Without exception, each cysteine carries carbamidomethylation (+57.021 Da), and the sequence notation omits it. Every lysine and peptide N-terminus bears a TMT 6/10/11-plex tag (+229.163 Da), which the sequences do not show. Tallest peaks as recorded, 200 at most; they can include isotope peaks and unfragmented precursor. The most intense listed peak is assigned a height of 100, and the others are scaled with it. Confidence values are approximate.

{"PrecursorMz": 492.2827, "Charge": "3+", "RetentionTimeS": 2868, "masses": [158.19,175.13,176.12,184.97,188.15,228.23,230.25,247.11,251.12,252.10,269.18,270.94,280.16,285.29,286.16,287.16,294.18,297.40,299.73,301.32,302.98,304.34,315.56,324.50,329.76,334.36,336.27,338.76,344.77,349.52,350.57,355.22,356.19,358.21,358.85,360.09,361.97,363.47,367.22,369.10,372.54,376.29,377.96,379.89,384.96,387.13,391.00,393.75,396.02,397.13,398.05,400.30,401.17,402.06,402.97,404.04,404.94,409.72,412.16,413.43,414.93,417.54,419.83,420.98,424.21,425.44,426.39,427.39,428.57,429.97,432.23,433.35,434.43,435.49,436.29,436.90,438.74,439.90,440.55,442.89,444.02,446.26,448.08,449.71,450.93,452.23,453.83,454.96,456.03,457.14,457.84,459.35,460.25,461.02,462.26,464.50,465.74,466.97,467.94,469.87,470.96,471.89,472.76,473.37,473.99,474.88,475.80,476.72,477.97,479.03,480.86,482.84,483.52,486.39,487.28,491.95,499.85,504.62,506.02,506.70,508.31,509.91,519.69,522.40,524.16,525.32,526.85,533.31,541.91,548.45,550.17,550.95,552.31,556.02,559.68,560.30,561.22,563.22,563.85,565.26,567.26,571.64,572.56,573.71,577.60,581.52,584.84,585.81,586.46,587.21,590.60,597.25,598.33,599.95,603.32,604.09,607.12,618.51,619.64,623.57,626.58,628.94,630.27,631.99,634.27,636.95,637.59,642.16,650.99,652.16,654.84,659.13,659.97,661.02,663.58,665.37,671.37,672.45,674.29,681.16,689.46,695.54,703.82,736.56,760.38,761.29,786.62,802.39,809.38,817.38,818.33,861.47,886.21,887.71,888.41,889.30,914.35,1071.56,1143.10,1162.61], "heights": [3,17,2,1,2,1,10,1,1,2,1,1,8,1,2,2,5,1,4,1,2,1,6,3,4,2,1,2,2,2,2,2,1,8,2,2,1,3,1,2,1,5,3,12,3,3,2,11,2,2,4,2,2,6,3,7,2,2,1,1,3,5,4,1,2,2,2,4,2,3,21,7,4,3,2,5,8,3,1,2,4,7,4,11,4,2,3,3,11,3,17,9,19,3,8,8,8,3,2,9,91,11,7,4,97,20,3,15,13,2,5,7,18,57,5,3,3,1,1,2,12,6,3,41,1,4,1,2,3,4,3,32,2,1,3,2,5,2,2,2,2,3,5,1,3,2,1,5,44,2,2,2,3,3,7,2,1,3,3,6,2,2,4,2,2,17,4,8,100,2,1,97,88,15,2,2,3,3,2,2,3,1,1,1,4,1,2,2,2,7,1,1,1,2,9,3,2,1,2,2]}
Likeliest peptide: KAGAQEGAER - confident
Modifications: only the fixed ones; Formula: C56[13C]8H109N17[15N]2O20; Error: -2.9 ppm; Matched intensity: 27%; Bonds covered: 9 of 9; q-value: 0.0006; Measured neutral mass: 1473.826 Da; Order not shown by the fragments: none
Fragment assignments:
m/z 175.13: y(1)
m/z 358.21: b(3)(2+) or y(3)-NH3
m/z 393.75: b(4)(2+)
m/z 432.23: y(4)
m/z 433.35: y(4) iso1
m/z 457.84: b(5)(2+)
m/z 486.39: prec-H2O(3+)
m/z 522.40: b(6)(2+)
m/z 550.95: b(7)(2+)
m/z 561.22: y(5)
m/z 586.46: b(8)(2+)
m/z 650.99: b(9)(2+)
m/z 689.46: y(6)
m/z 760.38: y(7)
m/z 761.29: y(7) iso1
m/z 817.38: y(8)
m/z 818.33: y(8) iso1
m/z 888.41: y(9)
m/z 889.30: y(9) iso1

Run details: In terms of species, the sample is from Rattus norvegicus. Recorded for this sample: strain: Han Wistar (RjHan:WI); time: 12 weeks on diet; diet: CDAA and CSAA animals mixed in one TMT plex. Protease for the digest: trypsin. Spectra from Orbitrap Fusion Lumos, fragmentation method CID. The fragment scans are low resolution (about ±0.5 m/z).